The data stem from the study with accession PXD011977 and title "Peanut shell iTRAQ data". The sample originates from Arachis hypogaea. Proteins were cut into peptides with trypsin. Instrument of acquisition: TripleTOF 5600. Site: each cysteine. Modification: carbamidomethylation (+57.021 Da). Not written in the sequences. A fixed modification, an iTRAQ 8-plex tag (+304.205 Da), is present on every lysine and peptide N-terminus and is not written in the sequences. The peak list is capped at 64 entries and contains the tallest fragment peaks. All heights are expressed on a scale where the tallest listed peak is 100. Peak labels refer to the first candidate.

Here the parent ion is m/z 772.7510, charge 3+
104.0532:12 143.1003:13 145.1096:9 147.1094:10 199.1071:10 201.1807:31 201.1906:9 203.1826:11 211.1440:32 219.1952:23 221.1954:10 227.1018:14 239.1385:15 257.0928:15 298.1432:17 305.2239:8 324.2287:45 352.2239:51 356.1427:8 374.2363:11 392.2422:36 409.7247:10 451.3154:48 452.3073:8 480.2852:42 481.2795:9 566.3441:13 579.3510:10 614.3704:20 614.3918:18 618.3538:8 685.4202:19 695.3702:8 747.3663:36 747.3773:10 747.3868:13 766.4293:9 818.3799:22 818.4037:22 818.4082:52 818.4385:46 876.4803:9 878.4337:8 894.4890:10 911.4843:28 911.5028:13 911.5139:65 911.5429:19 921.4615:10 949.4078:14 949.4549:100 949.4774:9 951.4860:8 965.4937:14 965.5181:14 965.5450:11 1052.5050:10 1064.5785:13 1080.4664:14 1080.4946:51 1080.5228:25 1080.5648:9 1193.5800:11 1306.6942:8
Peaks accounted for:
* 104.0532 = M immonium
* 356.1427 = int. PEE
* 392.2422 = b1
* 451.3154 = y1
* 614.3918 = y2
* 685.4202 = y3
* 747.3868 = b4
* 818.4082 = b5
* 894.4890 = y5-17
* 911.5139 = y5
* 921.4615 = a6
* 949.4549 = b6
* 1052.5050 = a7
* 1080.4946 = b7
* 1193.5800 = b8
* 1306.6942 = b9
First choice: SPEEAMMILVPEAYK
Confidence: very strong
Alternative assignments: -
Mods: only the fixed ones
Theoretical neutral mass: 2315.2367 Da
Share of listed intensity explained: 37%
Bonds covered: 11 of 14
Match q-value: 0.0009
Observed mass: 2315.231 Da